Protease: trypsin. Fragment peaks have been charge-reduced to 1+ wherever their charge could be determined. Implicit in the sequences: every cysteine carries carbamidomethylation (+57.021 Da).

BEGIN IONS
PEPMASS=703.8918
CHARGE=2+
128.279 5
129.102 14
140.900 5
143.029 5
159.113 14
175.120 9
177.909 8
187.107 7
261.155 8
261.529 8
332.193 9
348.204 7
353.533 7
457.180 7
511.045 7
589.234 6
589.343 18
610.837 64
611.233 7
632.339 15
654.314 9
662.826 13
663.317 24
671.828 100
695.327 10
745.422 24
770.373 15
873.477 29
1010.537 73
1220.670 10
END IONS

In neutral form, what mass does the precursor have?
Evaluating 2 × (m/z − 1.00728) gives 1405.769 Da.

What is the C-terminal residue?
K, lysine.

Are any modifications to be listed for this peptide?
No, none to report.

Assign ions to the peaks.
129.102: y1-H2O, 159.113: a2, 187.107: b2, 261.155: y2, 332.193: y3, 348.204: PLH internal, 589.343: PLHQI internal, 610.837: y11++, 632.339: y6, 745.422: y7, 873.477: y8, 1010.537: y9, 1220.670: y11

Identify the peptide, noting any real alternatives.
SVPLHQIATQANK (0.99)

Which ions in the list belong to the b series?
b2.

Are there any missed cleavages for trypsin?
It has none.

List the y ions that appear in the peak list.
y2, y3, y6, y7, y8, y9 and y11.